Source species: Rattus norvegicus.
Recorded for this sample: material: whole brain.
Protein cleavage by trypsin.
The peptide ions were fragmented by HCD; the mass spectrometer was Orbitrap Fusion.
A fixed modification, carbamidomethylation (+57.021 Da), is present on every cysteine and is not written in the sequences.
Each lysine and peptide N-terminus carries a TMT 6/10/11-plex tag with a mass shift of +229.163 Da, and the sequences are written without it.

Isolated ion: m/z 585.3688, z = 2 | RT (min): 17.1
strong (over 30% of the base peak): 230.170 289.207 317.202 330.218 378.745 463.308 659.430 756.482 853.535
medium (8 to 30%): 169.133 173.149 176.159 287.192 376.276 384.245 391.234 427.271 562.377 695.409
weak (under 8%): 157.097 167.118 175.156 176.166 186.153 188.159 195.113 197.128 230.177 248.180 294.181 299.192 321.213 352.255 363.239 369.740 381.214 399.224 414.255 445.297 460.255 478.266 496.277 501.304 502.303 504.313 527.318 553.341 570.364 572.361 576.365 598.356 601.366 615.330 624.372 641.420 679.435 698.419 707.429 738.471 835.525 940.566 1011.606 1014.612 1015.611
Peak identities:
376.276	y1
463.308	y2
562.377	y3
659.430	y4
330.218	y4²⁺
756.482	y5
378.745	y5²⁺
853.535	y6
427.271	y6²⁺
317.202	b1
414.255	b2
707.429	b5
445.297	y2-H2O
641.420	y4-H2O
321.213	y4-H2O²⁺
738.471	y5-H2O
369.740	y5-H2O²⁺
835.525	y6-H2O
289.207	a1
679.435	a5
576.365	p-H2O²⁺
167.118	PP-CO internal
169.133	PV-CO internal
195.113	PP internal
197.128	PV internal
294.181	PPV internal
381.214	PPVS internal
391.234	PPPV internal
478.266	PPPVS internal
230.170	tag ion
Ranked matches:
1. SPPPVSK [almost certain]
Chemical formula: C48[13C]8H94N10[15N]2O14
Calculated monoisotopic mass: 1168.7222 Da
Precursor error: +0.8 ppm
Backbone bonds with an ion: 6 of 6
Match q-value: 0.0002
Protein: Serine/arginine-rich splicing factor 2 (Srsf2, Q6PDU1)
Protein positions: 191-197
Organism: Rattus norvegicus
Precursor neutral mass: 1168.723 Da
Residues the ladder does not order: none